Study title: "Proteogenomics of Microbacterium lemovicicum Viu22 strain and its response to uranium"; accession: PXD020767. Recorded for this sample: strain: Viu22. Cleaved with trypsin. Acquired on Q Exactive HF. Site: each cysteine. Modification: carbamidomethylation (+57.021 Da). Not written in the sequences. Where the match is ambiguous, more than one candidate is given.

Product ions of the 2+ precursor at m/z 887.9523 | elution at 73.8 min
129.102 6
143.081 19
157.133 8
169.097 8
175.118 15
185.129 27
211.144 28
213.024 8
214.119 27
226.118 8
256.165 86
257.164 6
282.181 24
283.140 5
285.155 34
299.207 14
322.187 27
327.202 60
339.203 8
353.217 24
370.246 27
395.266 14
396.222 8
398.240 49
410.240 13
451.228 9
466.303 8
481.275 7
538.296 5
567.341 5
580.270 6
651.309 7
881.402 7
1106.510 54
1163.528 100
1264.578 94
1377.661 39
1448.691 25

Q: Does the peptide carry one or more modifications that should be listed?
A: No modification to report.

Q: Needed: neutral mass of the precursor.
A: 1773.890 Da [(m/z − 1.00728) × 2].

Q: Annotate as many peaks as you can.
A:
ion	m/z
b2	143.081
int. AL-CO	157.133
y1	175.118
int. AL	185.129
int. PQ	226.118
b3	256.165
int. GPQ	283.140
a4	299.207
y2	322.187
b4	327.202
a5	370.246
b5	398.240
y3	451.228
y4	580.270
y5	651.309
y7	881.402
y9	1106.510
y10	1163.528
y11	1264.578
y12	1377.661
y13	1448.691

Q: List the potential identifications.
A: AALAALTGPQTEAEEFR, probability 99%

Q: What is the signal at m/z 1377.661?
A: m/z: 1377.661 | Ion: y12 | Description: the last 12 residues (LTGPQTEAEEFR), charge 1+

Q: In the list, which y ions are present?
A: y1, y2, y3, y4, y5, y7, y9, y10, y11, y12 and y13.